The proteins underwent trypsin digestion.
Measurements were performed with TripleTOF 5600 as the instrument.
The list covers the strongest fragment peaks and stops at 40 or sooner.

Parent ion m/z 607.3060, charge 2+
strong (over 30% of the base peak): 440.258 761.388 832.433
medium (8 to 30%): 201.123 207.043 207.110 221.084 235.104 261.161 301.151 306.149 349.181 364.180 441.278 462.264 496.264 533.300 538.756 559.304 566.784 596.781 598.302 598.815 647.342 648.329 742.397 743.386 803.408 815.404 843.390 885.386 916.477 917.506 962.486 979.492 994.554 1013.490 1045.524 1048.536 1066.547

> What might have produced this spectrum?
FSFANNALSSR [0.90]

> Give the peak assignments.
201.123: int LS
207.110: a2
235.104: b2
349.181: y3
462.264: y4
533.300: y5
598.302: parent-H2O++
647.342: y6
743.386: y7-H2O
761.388: y7
815.404: y8-NH3
832.433: y8
979.492: y9

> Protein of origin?
Neutral alpha-glucosidase AB (A0A8C7THP2), residues 860 to 870 (not unique: other genes encoding it, 9).